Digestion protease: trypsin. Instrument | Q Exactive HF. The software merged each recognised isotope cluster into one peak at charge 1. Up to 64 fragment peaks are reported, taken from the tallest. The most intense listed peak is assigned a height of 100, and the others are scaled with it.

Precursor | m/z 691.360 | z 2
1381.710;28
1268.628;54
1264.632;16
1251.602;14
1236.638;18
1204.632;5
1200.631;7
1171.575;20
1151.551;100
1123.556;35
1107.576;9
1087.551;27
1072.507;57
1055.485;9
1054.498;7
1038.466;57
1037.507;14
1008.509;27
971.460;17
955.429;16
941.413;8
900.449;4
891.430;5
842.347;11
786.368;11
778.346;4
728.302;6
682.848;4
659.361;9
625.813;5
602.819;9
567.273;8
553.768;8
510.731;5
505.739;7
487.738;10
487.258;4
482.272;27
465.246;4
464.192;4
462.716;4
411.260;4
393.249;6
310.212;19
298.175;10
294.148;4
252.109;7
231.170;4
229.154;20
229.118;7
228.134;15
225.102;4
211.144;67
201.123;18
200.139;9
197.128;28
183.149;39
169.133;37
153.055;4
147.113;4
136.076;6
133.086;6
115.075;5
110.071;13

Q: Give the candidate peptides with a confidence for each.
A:
1. LPVTNEM(+15.99)VHNLV, very high

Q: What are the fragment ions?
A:
immonium H: 110.071
internal-PV-CO: 169.133
a2+: 183.149
internal-PV: 197.128
internal-NL-CO: 200.139
internal-VT: 201.123
b2+: 211.144
internal-NL: 228.134
y2+: 231.170
internal-HN: 252.109
internal-PVT: 298.175
b3+: 310.212
b4-H2O+: 393.249
b4+: 411.260
y4-NH3+: 465.246
y4+: 482.272
b10-H2O++: 567.273
y11-H2O++: 625.813
parent-CH4SO++: 659.361
parent-NH3++: 682.848
b8+: 900.449
y8+: 971.460
y9-CH4SO+: 1008.509
b9+: 1037.507
y9-H2O+: 1054.498
y9-NH3+: 1055.485
y9+: 1072.507
b10-CH4SO+: 1087.551
y10-CH4SO+: 1107.576
a10+: 1123.556
b10+: 1151.551
y10+: 1171.575
b11-CH4SO+: 1200.631
y11-CH4SO+: 1204.632
a11+: 1236.638
y11-NH3+: 1251.602
b11+: 1264.632
y11+: 1268.628
parent+: 1381.710